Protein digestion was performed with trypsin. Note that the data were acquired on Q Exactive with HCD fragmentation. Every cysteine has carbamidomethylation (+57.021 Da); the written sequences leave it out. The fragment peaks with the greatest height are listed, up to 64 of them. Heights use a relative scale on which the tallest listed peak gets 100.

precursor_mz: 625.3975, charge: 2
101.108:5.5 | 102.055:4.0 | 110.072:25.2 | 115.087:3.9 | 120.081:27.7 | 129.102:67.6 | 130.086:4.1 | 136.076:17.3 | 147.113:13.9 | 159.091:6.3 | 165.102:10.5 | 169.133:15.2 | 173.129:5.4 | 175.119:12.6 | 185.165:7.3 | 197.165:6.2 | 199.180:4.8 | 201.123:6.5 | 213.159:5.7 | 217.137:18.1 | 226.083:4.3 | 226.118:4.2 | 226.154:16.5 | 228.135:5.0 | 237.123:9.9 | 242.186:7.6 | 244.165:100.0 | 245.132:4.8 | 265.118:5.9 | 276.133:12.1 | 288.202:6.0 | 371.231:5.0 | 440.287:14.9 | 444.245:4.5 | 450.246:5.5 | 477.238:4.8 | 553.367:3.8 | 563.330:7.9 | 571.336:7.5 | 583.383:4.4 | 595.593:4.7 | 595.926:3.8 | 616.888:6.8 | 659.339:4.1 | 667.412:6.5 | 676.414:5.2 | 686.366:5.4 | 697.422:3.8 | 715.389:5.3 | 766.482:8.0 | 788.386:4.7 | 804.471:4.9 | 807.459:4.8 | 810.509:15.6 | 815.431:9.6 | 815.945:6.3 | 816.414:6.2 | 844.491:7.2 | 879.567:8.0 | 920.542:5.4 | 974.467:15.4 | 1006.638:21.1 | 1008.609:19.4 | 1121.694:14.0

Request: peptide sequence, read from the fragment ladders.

The precursor ion (m/z 625.3975, charge 2+) has a neutral mass of 1248.780 Da.

The y series goes from the C-terminus, and its starting value is water plus a proton (19.018):
y1 147.113: +128.095 = K
y2 244.165: +97.052 = P
y4 440.287: +196.122 = a gap, perhaps P + V
y5 553.367: +113.080 = L/I
y6 667.412: +114.045 = N
y7 766.482: +99.070 = V
y8 879.567: +113.085 = L/I
y9 1008.609: +129.042 = E
y10 1121.694: +113.085 = L/I
From: last y ion; to: whole peptide (MH+); difference: 128.09 = K

From a start of one proton (1.007), the b ions read from the N-terminal end:
b2 242.186: +241.179 = a gap, perhaps K + L/I
b3 371.231: +129.045 = E
b5 583.383: +212.152 = a gap, perhaps L/I + V
b6 697.422: +114.039 = N
b7 810.509: +113.087 = L/I
b9 1006.638: +196.129 = a gap, perhaps P + V
Taking water and the last b ion from MH+ leaves 225.14 = a gap, perhaps K + P

So far the sequence reads KLELVNL[gap 196.129]PK, with masses in place of the unread parts. L stands for leucine or isoleucine, which have the same mass.

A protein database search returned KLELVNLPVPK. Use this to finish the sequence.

196.129: PV, 196.121 by calculation
Total: 1248.781 Da calculated, 1248.780 Da from the precursor.

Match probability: 99%
Explained peaks: 147.113 is y1, 244.165 is y2, 440.287 is y4, 553.367 is y5, 667.412 is y6, 766.482 is y7, 879.567 is y8, 1008.609 is y9, 1121.694 is y10, 242.186 is b2, 371.231 is b3, 583.383 is b5, 697.422 is b6, 810.509 is b7, 1006.638 is b9, 129.102 is y1-H2O, 130.086 is y1-NH3, 226.154 is y2-H2O, 101.108 is a1, 616.888 is parent-NH3++, 102.055 is Imm-E